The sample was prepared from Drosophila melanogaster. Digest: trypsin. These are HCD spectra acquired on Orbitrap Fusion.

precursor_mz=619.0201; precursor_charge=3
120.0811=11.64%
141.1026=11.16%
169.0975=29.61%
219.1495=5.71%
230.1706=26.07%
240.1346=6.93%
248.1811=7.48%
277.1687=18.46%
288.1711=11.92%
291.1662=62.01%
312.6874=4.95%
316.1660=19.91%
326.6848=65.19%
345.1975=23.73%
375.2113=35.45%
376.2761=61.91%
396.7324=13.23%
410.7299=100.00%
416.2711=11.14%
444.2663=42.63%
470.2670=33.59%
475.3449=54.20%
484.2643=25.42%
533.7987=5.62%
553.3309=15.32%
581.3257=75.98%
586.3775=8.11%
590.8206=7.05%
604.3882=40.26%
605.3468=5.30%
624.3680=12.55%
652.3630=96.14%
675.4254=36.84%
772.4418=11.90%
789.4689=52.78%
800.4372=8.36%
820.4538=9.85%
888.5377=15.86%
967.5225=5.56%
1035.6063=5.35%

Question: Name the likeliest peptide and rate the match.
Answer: (+229.16)-DVHAPAFVNAEVK(+229.16), probability 99%

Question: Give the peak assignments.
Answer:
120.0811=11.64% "immonium F"
141.1026=11.16% "int. AP-28"
169.0975=29.61% "int. AP"
219.1495=5.71% "?"
230.1706=26.07% "whole tag"
240.1346=6.93% "int. APA"
248.1811=7.48% "?"
277.1687=18.46% "?"
288.1711=11.92% "?"
291.1662=62.01% "b3^2"
312.6874=4.95% "?"
316.1660=19.91% "int. PAF"
326.6848=65.19% "b4^2"
345.1975=23.73% "b1"
375.2113=35.45% "b5^2"
376.2761=61.91% "y1"
396.7324=13.23% "?"
410.7299=100.00% "b6^2"
416.2711=11.14% "a2"
444.2663=42.63% "b2"
470.2670=33.59% "?"
475.3449=54.20% "y2"
484.2643=25.42% "b7^2"
533.7987=5.62% "b8^2"
553.3309=15.32% "a3"
581.3257=75.98% "b3"
586.3775=8.11% "y3-18"
590.8206=7.05% "b9^2"
604.3882=40.26% "y3"
605.3468=5.30% "?"
624.3680=12.55% "a4"
652.3630=96.14% "b4"
675.4254=36.84% "y4"
772.4418=11.90% "y5-17"
789.4689=52.78% "y5"
800.4372=8.36% "?"
820.4538=9.85% "b6"
888.5377=15.86% "y6"
967.5225=5.56% "b7"
1035.6063=5.35% "y7"

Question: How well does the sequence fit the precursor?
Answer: The deviation from the calculated m/z of 619.0208 is -1.1 ppm.